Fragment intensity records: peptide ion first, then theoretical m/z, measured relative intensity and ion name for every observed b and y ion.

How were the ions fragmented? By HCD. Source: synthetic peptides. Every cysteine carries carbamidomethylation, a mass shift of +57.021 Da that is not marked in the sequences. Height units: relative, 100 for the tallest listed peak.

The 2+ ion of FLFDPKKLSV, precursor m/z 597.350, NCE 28
  m/z: 118.09 | y: 4 | label: y1
  m/z: 205.12 | y: 30 | label: y2
  m/z: 261.16 | y: 90 | label: b2
  m/z: 318.20 | y: 3 | label: y3
  m/z: 336.23 | y: 23 | label: y6^2
  m/z: 393.74 | y: 4 | label: y7^2
  m/z: 408.23 | y: 8 | label: b3
  m/z: 438.75 | y: 1 | label: b7^2
  m/z: 446.30 | y: 11 | label: y4
  m/z: 467.27 | y: 68 | label: y8^2
  m/z: 495.29 | y: 6 | label: b8^2
  m/z: 523.26 | y: 22 | label: b4
  m/z: 523.82 | y: 40 | label: y9^2
  m/z: 538.81 | y: 19 | label: b9^2
  m/z: 620.31 | y: 1 | label: b5
  m/z: 671.45 | y: 100 | label: y6
  m/z: 748.40 | y: 1 | label: b6
  m/z: 786.47 | y: 22 | label: y7
  m/z: 876.50 | y: 8 | label: b7
  m/z: 933.54 | y: 54 | label: y8
  m/z: 989.58 | y: 18 | label: b8
  m/z: 1046.62 | y: 3 | label: y9
  m/z: 1076.61 | y: 1 | label: b9

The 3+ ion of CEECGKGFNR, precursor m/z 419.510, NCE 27
  m/z: 175.12 | y: 17 | label: y1
  m/z: 289.16 | y: 15 | label: y2
  m/z: 290.08 | y: 21 | label: b2
  m/z: 339.69 | y: 28 | label: y6^2
  m/z: 419.12 | y: 8 | label: b3
  m/z: 419.70 | y: 70 | label: y7^2
  m/z: 436.23 | y: 11 | label: y3
  m/z: 484.22 | y: 83 | label: y8^2
  m/z: 493.25 | y: 100 | label: y4
  m/z: 548.75 | y: 73 | label: y9^2
  m/z: 621.35 | y: 8 | label: y5
  m/z: 678.37 | y: 20 | label: y6
  m/z: 838.40 | y: 9 | label: y7

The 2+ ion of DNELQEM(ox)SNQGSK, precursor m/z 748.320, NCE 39
  m/z: 147.11 | y: 7 | label: y1
  m/z: 230.08 | y: 100 | label: b2
  m/z: 234.14 | y: 8 | label: y2
  m/z: 291.17 | y: 25 | label: y3
  m/z: 359.12 | y: 68 | label: b3
  m/z: 419.22 | y: 12 | label: y4
  m/z: 472.20 | y: 7 | label: b4
  m/z: 512.72 | y: 1 | label: y9^2
  m/z: 533.27 | y: 12 | label: y5
  m/z: 600.26 | y: 1 | label: b5
  m/z: 620.30 | y: 21 | label: y6
  m/z: 729.30 | y: 1 | label: b6
  m/z: 767.34 | y: 9 | label: y7
  m/z: 896.38 | y: 11 | label: y8
  m/z: 1024.44 | y: 6 | label: y9
  m/z: 1137.52 | y: 3 | label: y10
  m/z: 1266.56 | y: 1 | label: y11

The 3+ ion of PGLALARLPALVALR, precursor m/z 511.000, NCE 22
  m/z: 155.08 | y: 26 | label: b2
  m/z: 175.12 | y: 3 | label: y1
  m/z: 229.66 | y: 2 | label: y4^2
  m/z: 268.17 | y: 30 | label: b3
  m/z: 286.20 | y: 2 | label: y5^2
  m/z: 288.20 | y: 2 | label: y2
  m/z: 339.20 | y: 25 | label: b4
  m/z: 340.22 | y: 7 | label: b7^2
  m/z: 359.24 | y: 6 | label: y3
  m/z: 370.24 | y: 12 | label: y7^2
  m/z: 396.76 | y: 22 | label: b8^2
  m/z: 445.28 | y: 3 | label: b9^2
  m/z: 452.29 | y: 15 | label: b5
  m/z: 458.31 | y: 12 | label: y4
  m/z: 480.80 | y: 15 | label: b10^2
  m/z: 504.84 | y: 11 | label: y9^2
  m/z: 537.35 | y: 13 | label: b11^2
  m/z: 540.36 | y: 50 | label: y10^2
  m/z: 571.39 | y: 7 | label: y5
  m/z: 586.88 | y: 5 | label: b12^2
  m/z: 596.90 | y: 76 | label: y11^2
  m/z: 622.40 | y: 4 | label: b13^2
  m/z: 632.42 | y: 100 | label: y12^2
  m/z: 642.43 | y: 4 | label: y6
  m/z: 679.42 | y: 2 | label: b7
  m/z: 688.96 | y: 54 | label: y13^2
  m/z: 717.47 | y: 89 | label: y14^2
  m/z: 739.48 | y: 14 | label: y7
  m/z: 792.51 | y: 7 | label: b8
  m/z: 1073.68 | y: 2 | label: b11

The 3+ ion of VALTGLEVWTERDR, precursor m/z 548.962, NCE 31
  m/z: 171.11 | y: 36 | label: b2
  m/z: 175.12 | y: 10 | label: y1
  m/z: 284.20 | y: 7 | label: b3
  m/z: 290.15 | y: 1 | label: y2
  m/z: 385.24 | y: 2 | label: b4
  m/z: 431.71 | y: 1 | label: y6^2
  m/z: 446.25 | y: 3 | label: y3
  m/z: 481.25 | y: 7 | label: y7^2
  m/z: 545.77 | y: 5 | label: y8^2
  m/z: 602.31 | y: 7 | label: y9^2
  m/z: 630.82 | y: 54 | label: y10^2
  m/z: 681.34 | y: 95 | label: y11^2
  m/z: 684.39 | y: 1 | label: b7
  m/z: 737.89 | y: 100 | label: y12^2
  m/z: 773.40 | y: 55 | label: y13^2
  m/z: 862.42 | y: 1 | label: y6

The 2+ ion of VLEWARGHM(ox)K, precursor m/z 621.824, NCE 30
  m/z: 147.11 | y: 27 | label: y1
  m/z: 213.16 | y: 88 | label: b2
  m/z: 294.15 | y: 55 | label: y2
  m/z: 342.20 | y: 30 | label: b3
  m/z: 451.23 | y: 29 | label: y7^2
  m/z: 475.25 | y: 41 | label: b8^2
  m/z: 488.23 | y: 6 | label: y4
  m/z: 515.75 | y: 49 | label: y8^2
  m/z: 528.28 | y: 7 | label: b4
  m/z: 548.77 | y: 57 | label: b9^2
  m/z: 572.29 | y: 85 | label: y9^2
  m/z: 599.32 | y: 10 | label: b5
  m/z: 715.37 | y: 30 | label: y6
  m/z: 755.42 | y: 9 | label: b6
  m/z: 812.44 | y: 7 | label: b7
  m/z: 901.45 | y: 52 | label: y7
  m/z: 949.50 | y: 84 | label: b8
  m/z: 1030.49 | y: 100 | label: y8
  m/z: 1096.54 | y: 11 | label: b9
  m/z: 1143.57 | y: 8 | label: y9

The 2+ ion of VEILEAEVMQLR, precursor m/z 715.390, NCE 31
  m/z: 175.12 | y: 9 | label: y1
  m/z: 229.12 | y: 100 | label: b2
  m/z: 288.20 | y: 6 | label: y2
  m/z: 342.20 | y: 39 | label: b3
  m/z: 416.26 | y: 10 | label: y3
  m/z: 455.29 | y: 5 | label: b4
  m/z: 544.79 | y: 1 | label: y9^2
  m/z: 547.30 | y: 21 | label: y4
  m/z: 584.33 | y: 1 | label: b5
  m/z: 646.37 | y: 23 | label: y5
  m/z: 655.37 | y: 2 | label: b6
  m/z: 775.41 | y: 29 | label: y6
  m/z: 784.41 | y: 2 | label: b7
  m/z: 846.45 | y: 63 | label: y7
  m/z: 883.48 | y: 1 | label: b8
  m/z: 975.49 | y: 74 | label: y8
  m/z: 1088.58 | y: 56 | label: y9
  m/z: 1201.66 | y: 23 | label: y10
  m/z: 1255.66 | y: 1 | label: b11
  m/z: 1330.70 | y: 2 | label: y11

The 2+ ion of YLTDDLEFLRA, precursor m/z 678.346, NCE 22
  m/z: 246.16 | y: 12 | label: y2
  m/z: 277.15 | y: 49 | label: b2
  m/z: 359.24 | y: 6 | label: y3
  m/z: 378.20 | y: 9 | label: b3
  m/z: 493.23 | y: 4 | label: b4
  m/z: 506.31 | y: 14 | label: y4
  m/z: 540.27 | y: 11 | label: y9^2
  m/z: 596.81 | y: 4 | label: y10^2
  m/z: 608.26 | y: 6 | label: b5
  m/z: 633.82 | y: 18 | label: b10^2
  m/z: 635.35 | y: 17 | label: y5
  m/z: 721.34 | y: 5 | label: b6
  m/z: 748.44 | y: 9 | label: y6
  m/z: 850.38 | y: 5 | label: b7
  m/z: 863.46 | y: 10 | label: y7
  m/z: 978.49 | y: 20 | label: y8
  m/z: 997.45 | y: 3 | label: b8
  m/z: 1079.54 | y: 100 | label: y9
  m/z: 1110.54 | y: 4 | label: b9
  m/z: 1192.62 | y: 5 | label: y10

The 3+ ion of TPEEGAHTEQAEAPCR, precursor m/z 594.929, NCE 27
  m/z: 175.12 | y: 10 | label: y1
  m/z: 199.11 | y: 52 | label: b2
  m/z: 216.60 | y: 12 | label: y3^2
  m/z: 328.15 | y: 18 | label: b3
  m/z: 361.66 | y: 15 | label: b7^2
  m/z: 412.18 | y: 15 | label: b8^2
  m/z: 416.19 | y: 10 | label: y7^2
  m/z: 432.20 | y: 68 | label: y3
  m/z: 457.19 | y: 21 | label: b4
  m/z: 476.70 | y: 49 | label: b9^2
  m/z: 503.24 | y: 61 | label: y4
  m/z: 540.73 | y: 66 | label: b10^2
  m/z: 576.25 | y: 58 | label: b11^2
  m/z: 585.25 | y: 8 | label: b6
  m/z: 632.28 | y: 69 | label: y5
  m/z: 635.29 | y: 11 | label: y11^2
  m/z: 640.77 | y: 34 | label: b12^2
  m/z: 663.80 | y: 52 | label: y12^2
  m/z: 676.29 | y: 22 | label: b13^2
  m/z: 703.32 | y: 58 | label: y6
  m/z: 722.31 | y: 17 | label: b7
  m/z: 728.32 | y: 44 | label: y13^2
  m/z: 792.84 | y: 100 | label: y14^2
  m/z: 831.38 | y: 45 | label: y7
  m/z: 841.37 | y: 36 | label: y15^2
  m/z: 952.40 | y: 10 | label: b9
  m/z: 960.42 | y: 12 | label: y8

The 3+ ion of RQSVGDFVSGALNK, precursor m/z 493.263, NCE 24
  m/z: 147.11 | y: 1 | label: y1
  m/z: 186.60 | y: 1 | label: b3^2
  m/z: 223.14 | y: 1 | label: y4^2
  m/z: 236.14 | y: 1 | label: b4^2
  m/z: 251.65 | y: 1 | label: y5^2
  m/z: 261.16 | y: 7 | label: y2
  m/z: 264.65 | y: 1 | label: b5^2
  m/z: 285.17 | y: 1 | label: b2
  m/z: 295.17 | y: 9 | label: y6^2
  m/z: 322.16 | y: 4 | label: b6^2
  m/z: 344.70 | y: 5 | label: y7^2
  m/z: 372.20 | y: 2 | label: b3
  m/z: 374.24 | y: 4 | label: y3
  m/z: 395.70 | y: 11 | label: b7^2
  m/z: 418.24 | y: 1 | label: y8^2
  m/z: 445.23 | y: 5 | label: b8^2
  m/z: 445.28 | y: 5 | label: y4
  m/z: 471.27 | y: 6 | label: b4
  m/z: 475.75 | y: 1 | label: y9^2
  m/z: 488.75 | y: 7 | label: b9^2
  m/z: 502.30 | y: 25 | label: y5
  m/z: 504.26 | y: 1 | label: y10^2
  m/z: 517.26 | y: 1 | label: b10^2
  m/z: 528.29 | y: 3 | label: b5
  m/z: 552.78 | y: 1 | label: b11^2
  m/z: 589.33 | y: 100 | label: y6
  m/z: 643.32 | y: 41 | label: b6
  m/z: 661.34 | y: 1 | label: y13^2
  m/z: 688.40 | y: 14 | label: y7
  m/z: 790.38 | y: 61 | label: b7
  m/z: 835.47 | y: 1 | label: y8
  m/z: 889.45 | y: 5 | label: b8
  m/z: 950.49 | y: 1 | label: y9
  m/z: 976.48 | y: 1 | label: b9
  m/z: 1007.52 | y: 1 | label: y10
  m/z: 1033.51 | y: 1 | label: b10
  m/z: 1104.54 | y: 1 | label: b11